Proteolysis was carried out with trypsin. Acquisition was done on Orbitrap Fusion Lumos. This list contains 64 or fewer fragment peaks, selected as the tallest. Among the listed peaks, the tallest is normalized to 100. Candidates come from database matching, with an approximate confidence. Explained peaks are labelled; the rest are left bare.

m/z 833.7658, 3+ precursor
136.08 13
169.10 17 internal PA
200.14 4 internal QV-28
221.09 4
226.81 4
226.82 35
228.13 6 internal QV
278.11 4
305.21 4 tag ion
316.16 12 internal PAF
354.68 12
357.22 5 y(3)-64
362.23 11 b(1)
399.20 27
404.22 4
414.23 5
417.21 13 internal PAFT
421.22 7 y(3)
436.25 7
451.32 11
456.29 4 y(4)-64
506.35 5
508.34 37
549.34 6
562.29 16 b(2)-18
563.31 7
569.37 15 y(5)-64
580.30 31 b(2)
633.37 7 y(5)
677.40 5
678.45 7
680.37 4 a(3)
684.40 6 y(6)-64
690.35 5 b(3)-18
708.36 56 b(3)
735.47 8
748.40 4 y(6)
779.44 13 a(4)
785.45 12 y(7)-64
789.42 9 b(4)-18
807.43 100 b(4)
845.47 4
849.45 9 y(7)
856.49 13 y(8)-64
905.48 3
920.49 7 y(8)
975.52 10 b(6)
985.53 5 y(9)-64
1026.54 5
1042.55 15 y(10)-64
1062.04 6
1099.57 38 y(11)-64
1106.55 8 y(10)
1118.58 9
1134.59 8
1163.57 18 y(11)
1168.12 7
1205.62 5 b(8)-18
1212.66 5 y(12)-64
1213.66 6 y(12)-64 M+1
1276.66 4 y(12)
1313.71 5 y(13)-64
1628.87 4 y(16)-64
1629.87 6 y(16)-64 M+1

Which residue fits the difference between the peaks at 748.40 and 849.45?
The two peaks differ by 101.05; this matches threonine (T), residue mass 101.05.

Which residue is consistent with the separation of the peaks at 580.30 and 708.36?
Gap of 128.06 observed, consistent with residue mass 128.06 for glutamine (Q).

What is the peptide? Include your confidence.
{"[TMTpro]-GW[Dioxidation]QVPAFTLGGEATDIVVM[Oxidation]R": 0.90}

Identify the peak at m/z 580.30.
m/z: 580.30 | Ion: b(2) | Description: the first 2 residues (GW), charge 1+

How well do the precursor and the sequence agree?
The calculated m/z equals 833.7673; accordingly, the error equals -1.8 ppm.